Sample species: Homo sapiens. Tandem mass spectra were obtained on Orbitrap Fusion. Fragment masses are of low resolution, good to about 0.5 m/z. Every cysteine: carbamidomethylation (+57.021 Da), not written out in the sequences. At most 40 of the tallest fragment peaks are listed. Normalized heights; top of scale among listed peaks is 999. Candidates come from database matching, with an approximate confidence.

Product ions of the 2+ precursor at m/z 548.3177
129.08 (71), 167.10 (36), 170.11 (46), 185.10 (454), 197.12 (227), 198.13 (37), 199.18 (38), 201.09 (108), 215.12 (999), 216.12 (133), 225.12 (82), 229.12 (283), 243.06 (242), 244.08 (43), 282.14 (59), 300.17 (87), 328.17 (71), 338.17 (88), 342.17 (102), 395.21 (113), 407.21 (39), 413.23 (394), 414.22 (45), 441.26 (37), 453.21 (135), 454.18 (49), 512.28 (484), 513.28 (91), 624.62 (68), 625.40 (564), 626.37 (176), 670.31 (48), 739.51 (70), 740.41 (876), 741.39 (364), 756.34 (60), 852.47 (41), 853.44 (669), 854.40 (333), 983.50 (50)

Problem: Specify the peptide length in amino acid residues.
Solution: Peptide length = 9 residues.

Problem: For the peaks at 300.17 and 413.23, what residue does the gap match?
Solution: Delta = 113.06; match: leucine or isoleucine (L/I) (residue mass 113.08).

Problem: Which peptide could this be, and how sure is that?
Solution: EIIDLVLDR[Label:13C(6)15N(4)] (almost certain, 99%)

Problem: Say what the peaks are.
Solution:
m/z 167.10: y1-H2O
m/z 185.10: y1
m/z 215.12: a2
m/z 225.12: b2-H2O
m/z 243.06: b2
m/z 282.14: y2-H2O
m/z 300.17: y2
m/z 328.17: a3
m/z 338.17: b3-H2O
m/z 395.21: y3-H2O
m/z 413.23: y3
m/z 414.22: y3 isotope
m/z 453.21: b4-H2O
m/z 454.18: b4-H2O isotope
m/z 512.28: y4
m/z 513.28: y4 isotope
m/z 625.40: y5
m/z 626.37: y5 isotope
m/z 740.41: y6
m/z 741.39: y6 isotope
m/z 853.44: y7
m/z 854.40: y7 isotope

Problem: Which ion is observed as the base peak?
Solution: m/z 215.12 is due to a2, that is, the first 2 residues (EI), charge 1+, minus CO.

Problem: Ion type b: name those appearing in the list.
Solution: b2.

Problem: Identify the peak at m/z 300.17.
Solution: The identity of the m/z 300.17 peak is y2: the last 2 residues (DR), charge 1+.

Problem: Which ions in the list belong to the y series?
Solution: y1, y2, y3, y4, y5, y6 and y7.